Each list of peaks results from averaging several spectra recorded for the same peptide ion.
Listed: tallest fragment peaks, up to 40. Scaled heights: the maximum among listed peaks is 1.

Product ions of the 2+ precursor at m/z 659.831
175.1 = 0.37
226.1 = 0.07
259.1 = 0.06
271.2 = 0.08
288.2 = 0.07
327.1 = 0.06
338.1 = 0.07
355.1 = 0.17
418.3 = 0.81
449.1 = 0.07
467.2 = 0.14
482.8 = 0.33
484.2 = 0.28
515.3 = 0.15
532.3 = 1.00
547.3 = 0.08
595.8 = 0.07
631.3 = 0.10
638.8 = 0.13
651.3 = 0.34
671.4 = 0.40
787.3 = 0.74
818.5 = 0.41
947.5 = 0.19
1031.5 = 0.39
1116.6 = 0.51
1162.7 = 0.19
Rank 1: Q[Gln->pyro-Glu]NEEFRPFIR
Posterior probability: 99%
Next best: -
Modifications: cyclisation to pyroglutamate on Q1
Monoisotopic mass: 1317.6466 Da
Bond coverage: 7 of 9
Protein: Protein RER1 (Rer1, Q498C8)
Residues: 105-114
Explained peaks:
175.1 = 0.37 y1
226.1 = 0.07 b2
259.1 = 0.06 unknown
271.2 = 0.08 y2-NH3
288.2 = 0.07 y2
327.1 = 0.06 a3
338.1 = 0.07 b3-NH3
355.1 = 0.17 b3
418.3 = 0.81 y6^2 or y3-NH3
449.1 = 0.07 unknown
467.2 = 0.14 b4-NH3
482.8 = 0.33 y7^2
484.2 = 0.28 b4
515.3 = 0.15 y4-NH3
532.3 = 1.00 y4
547.3 = 0.08 y8^2
595.8 = 0.07 unknown
631.3 = 0.10 b5
638.8 = 0.13 unknown
651.3 = 0.34 unknown
671.4 = 0.40 y5-NH3
787.3 = 0.74 b6
818.5 = 0.41 y6-NH3
947.5 = 0.19 y7-NH3
1031.5 = 0.39 b8
1116.6 = 0.51 unknown
1162.7 = 0.19 unknown

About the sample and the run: This one is from Rattus norvegicus. Method used for fragmentation: CID. The fragment scans are low resolution (about ±0.5 m/z).